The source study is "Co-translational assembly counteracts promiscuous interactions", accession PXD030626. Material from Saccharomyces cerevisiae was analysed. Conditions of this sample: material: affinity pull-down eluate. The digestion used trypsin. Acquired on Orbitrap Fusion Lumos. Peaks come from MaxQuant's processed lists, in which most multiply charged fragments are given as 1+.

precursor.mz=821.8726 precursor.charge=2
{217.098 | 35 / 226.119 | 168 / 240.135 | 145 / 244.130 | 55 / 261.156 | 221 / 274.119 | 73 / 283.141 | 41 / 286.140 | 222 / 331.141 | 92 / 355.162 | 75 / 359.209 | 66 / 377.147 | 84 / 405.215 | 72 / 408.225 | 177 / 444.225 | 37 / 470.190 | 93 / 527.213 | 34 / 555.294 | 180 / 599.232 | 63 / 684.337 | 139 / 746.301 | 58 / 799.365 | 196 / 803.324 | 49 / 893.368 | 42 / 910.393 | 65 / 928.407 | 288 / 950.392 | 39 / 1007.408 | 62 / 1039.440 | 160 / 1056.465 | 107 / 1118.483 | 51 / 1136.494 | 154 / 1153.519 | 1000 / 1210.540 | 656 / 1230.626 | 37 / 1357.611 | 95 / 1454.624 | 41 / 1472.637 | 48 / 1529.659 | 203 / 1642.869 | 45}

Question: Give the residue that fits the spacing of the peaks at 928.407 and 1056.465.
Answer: A gap of 128.058 fits glutamine (Q), residue mass 128.059.

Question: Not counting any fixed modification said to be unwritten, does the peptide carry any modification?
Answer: Yep: formylation on S3.

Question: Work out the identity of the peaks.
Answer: internal PQ 226.119, y2-NH3 244.130, y2 261.156, internal GPQ 283.141, b3 286.140, internal PQE 355.162, internal GS(fo)FG 377.147, y3 408.225, internal PQED 470.190, y4 555.294, internal PQEDE 599.232, y5 684.337, internal PQEDEF 746.301, y6 799.365, y7-H2O 910.393, y7 928.407, y8-NH3 1039.440, y8 1056.465, y9-NH3 1136.494, y9 1153.519, y10 1210.540, y11 1357.611, y12-H2O 1454.624, y12 1472.637, y13 1529.659

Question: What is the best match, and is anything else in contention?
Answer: IGS(fo)FGPQEDEFFNK - probable, 85%

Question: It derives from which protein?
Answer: Acetyl-CoA carboxylase (ACC1, Q00955), residues 1593 to 1606.

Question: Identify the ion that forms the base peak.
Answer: The identity of the m/z 1153.519 peak is y9: the last 9 residues (PQEDEFFNK), charge 1+.